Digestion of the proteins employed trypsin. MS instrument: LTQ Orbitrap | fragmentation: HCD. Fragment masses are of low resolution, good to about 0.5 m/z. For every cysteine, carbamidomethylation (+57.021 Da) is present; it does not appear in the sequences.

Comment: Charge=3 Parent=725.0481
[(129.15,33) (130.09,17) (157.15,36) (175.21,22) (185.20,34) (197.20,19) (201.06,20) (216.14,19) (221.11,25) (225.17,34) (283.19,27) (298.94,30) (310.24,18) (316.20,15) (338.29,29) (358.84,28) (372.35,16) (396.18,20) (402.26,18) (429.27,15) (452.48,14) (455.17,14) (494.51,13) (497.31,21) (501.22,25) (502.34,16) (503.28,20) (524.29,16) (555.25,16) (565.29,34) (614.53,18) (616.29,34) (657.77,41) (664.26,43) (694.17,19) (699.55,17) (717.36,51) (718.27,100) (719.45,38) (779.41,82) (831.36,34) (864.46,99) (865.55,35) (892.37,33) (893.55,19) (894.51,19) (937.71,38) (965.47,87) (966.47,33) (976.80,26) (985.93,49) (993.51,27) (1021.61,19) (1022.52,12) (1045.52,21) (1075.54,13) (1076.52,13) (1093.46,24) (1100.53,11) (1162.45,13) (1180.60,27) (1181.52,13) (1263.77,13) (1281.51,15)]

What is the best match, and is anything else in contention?
* SHILNVDITSQTFTDVNLR (very strong)

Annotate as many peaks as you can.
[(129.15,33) [?] (130.09,17) [?] (157.15,36) [y1-H2O] (175.21,22) [y1] (185.20,34) [?] (197.20,19) [?] (201.06,20) [?] (216.14,19) [?] (221.11,25) [?] (225.17,34) [b2] (283.19,27) [b5++] (298.94,30) [?] (310.24,18) [a3] (316.20,15) [?] (338.29,29) [b3] (358.84,28) [?] (372.35,16) [?] (396.18,20) [?] (402.26,18) [y3] (429.27,15) [?] (452.48,14) [?] (455.17,14) [?] (494.51,13) [?] (497.31,21) [b9++] (501.22,25) [y4] (502.34,16) [?] (503.28,20) [?] (524.29,16) [?] (555.25,16) [?] (565.29,34) [b5] (614.53,18) [?] (616.29,34) [y5] (657.77,41) [?] (664.26,43) [b6] (694.17,19) [?] (699.55,17) [?] (717.36,51) [y6] (718.27,100) [?] (719.45,38) [?] (779.41,82) [b7 or b14++] (831.36,34) [?] (864.46,99) [y7] (865.55,35) [y7 isotope] (892.37,33) [b8] (893.55,19) [b8 isotope] (894.51,19) [?] (937.71,38) [?] (965.47,87) [y8] (966.47,33) [y8 isotope] (976.80,26) [?] (985.93,49) [?] (993.51,27) [b9] (1021.61,19) [?] (1022.52,12) [?] (1045.52,21) [?] (1075.54,13) [y9-H2O] (1076.52,13) [y9-NH3] (1093.46,24) [y9] (1100.53,11) [?] (1162.45,13) [?] (1180.60,27) [y10] (1181.52,13) [y10 isotope] (1263.77,13) [?] (1281.51,15) [y11]]

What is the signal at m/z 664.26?
The peak at m/z 664.26 is assigned to b6, which represents the first 6 residues (SHILNV), charge 1+.

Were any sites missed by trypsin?
Missed cleavages: none.